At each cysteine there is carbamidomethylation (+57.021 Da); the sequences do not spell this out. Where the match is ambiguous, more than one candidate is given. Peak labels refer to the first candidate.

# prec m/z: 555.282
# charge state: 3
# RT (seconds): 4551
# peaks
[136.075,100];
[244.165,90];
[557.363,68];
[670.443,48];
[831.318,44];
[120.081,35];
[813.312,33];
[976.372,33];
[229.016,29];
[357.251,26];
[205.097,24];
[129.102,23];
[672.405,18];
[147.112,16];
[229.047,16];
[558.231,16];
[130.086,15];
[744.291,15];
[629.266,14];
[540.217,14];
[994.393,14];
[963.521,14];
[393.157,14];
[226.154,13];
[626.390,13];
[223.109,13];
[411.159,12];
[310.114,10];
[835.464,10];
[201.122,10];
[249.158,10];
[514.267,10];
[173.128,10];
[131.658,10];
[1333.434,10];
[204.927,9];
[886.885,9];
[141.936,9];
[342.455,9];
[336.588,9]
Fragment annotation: y1 +K at 147.112 | y2 +P at 244.165 | y3 +L at 357.251 | y5 +TV at 557.363 | y6 +I at 670.443 | b3 +GDH at 310.114 | b4 +T at 411.159 | b5 +F at 558.231 | b6 +A at 629.266 | b7 +D at 744.291 | b8 +S at 831.318 | b9 +Y at 994.393 | y1-H2O at 129.102 | y1-NH3 at 130.086 | y2-H2O at 226.154 | b4-H2O at 393.157 | b5-H2O at 540.217 | b8-H2O at 813.312 | b9-H2O at 976.372 | int TV-CO at 173.128 | int TV at 201.122 | imm(F) at 120.081 | imm(Y) at 136.075
Best candidate: GDHTFADSYITVLPK
Assignment confidence: 99%
Modified residues: none | Molecular formula: C76H114N18O24 | Calculated monoisotopic mass: 1662.8253 Da | Intensity explained: 75% | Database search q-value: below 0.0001 | Protein match: Membrane-associated phosphatidylinositol transfer protein 2 (PITPNM2, Q9BZ72) | Measured neutral mass: 1662.824 Da | Residues the ladder does not order: G1-H3, T11-V12

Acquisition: Taxonomy: Homo sapiens. Recorded for this sample: material: frontal cortex; clinical group: Alzheimer's disease. Digestion protease: trypsin. MS2 spectra: HCD, acquired on Orbitrap Eclipse.